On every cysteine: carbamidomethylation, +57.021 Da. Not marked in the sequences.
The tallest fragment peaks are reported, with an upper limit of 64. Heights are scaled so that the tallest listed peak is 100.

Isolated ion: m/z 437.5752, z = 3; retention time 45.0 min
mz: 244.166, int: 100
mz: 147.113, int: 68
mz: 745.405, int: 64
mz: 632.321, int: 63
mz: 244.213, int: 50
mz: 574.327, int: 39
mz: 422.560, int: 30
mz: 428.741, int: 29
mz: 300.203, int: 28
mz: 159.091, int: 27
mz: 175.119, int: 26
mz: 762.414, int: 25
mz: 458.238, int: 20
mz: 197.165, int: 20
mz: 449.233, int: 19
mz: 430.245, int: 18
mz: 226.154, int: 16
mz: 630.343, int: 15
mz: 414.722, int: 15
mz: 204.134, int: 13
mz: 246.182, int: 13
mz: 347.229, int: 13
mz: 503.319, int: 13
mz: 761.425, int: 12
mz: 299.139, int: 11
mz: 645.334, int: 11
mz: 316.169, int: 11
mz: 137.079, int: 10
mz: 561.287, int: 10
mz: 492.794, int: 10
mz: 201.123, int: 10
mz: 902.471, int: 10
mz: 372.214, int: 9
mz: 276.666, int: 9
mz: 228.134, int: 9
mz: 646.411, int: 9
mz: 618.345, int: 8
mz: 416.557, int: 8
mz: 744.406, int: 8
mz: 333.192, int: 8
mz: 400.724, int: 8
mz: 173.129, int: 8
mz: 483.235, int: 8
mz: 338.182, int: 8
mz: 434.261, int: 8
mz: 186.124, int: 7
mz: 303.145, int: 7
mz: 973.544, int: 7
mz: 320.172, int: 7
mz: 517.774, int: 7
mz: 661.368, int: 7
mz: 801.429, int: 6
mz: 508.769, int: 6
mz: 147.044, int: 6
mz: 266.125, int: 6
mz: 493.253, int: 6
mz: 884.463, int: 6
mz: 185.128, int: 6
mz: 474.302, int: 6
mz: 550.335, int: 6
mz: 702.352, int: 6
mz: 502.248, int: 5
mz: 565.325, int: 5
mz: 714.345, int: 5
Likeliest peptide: YYRPIDGVTVK
Estimated confidence: 99%
Modifications: none | Monoisotopic mass: 1309.7030 Da | Matched intensity: 19% | From protein: Chorein, putative (EHI_067970, C4LTZ3) | Residues: 2542-2552 | Taxon: Entamoeba histolytica | Order not shown by the fragments: P4-I5, G7-V8
Peak labels:
147.113 → y1
246.182 → y2
347.229 → y3
503.319 → y5
618.345 → y6
492.794 → y9++
574.327 → y10++
483.235 → b3
565.325 → y10-H2O++
338.182 → b5-H2O++
299.139 → a2
Another precursor seems to contribute: KLAMWPK (2+, m/z 437.25): y2 244.166, y3 430.245, y4 561.287, b5 630.343, y5 632.321, y6 745.405

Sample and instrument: Species: Entamoeba histolytica HM-1:IMSS. Recorded for this sample: strain: HM-1:IMSS; material: trophozoites; genotype: empty vector (pEhEx-HA mock); treatment: DSP crosslinking; medium: BIS medium; extract: anti-HA co-immunoprecipitation eluate. enzyme=trypsin. Instrument of acquisition: Orbitrap Fusion Lumos.